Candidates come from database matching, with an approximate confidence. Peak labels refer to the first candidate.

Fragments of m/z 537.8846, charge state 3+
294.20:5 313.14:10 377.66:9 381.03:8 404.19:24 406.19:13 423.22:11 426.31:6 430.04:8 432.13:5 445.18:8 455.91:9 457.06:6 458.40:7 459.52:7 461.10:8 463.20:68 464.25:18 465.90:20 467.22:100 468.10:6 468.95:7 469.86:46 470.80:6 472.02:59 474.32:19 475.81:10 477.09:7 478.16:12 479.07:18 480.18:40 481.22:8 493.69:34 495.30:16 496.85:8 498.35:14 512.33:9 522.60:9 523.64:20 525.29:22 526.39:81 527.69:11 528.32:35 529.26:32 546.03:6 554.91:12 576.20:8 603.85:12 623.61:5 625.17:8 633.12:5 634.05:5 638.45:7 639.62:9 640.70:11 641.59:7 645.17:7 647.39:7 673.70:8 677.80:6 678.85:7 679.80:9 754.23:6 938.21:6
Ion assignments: 406.19 y4, 463.20 y5, 576.20 y6, 294.20 b2, 423.22 b3, 625.17 b5, 313.14 b5++, 754.23 b6, 377.66 b6++, 603.85 b10++, 647.39 b11++, 938.21 b8-H3PO4, 469.86 b8-H3PO4++, 526.39 b9-H3PO4++, 554.91 b10-H3PO4++, 445.18 y5-H2O or y9-H3PO4++, 464.25 y5 isotope
Likeliest peptide: RHESDEDS[Phospho]LGSSGR (very strong, 98%)
Modified residues: phosphorylation on S8
Chemical formula: C58H95N22O30P
Explained intensity: 32%
Bond coverage: 8 of 13
Protein: Eukaryotic elongation factor 2 kinase (Eef2k, O08796)
Protein positions: 466-479
Organism: Mus musculus
Precursor neutral mass: 1610.632 Da
Residues the ladder does not order: R1-H2, S4-D5, D7-S8, S12-R14

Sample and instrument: The sample analysed here came from Mus musculus. The measurements were made on LTQ Orbitrap Elite. Expect fragment mass errors of up to 0.5 m/z.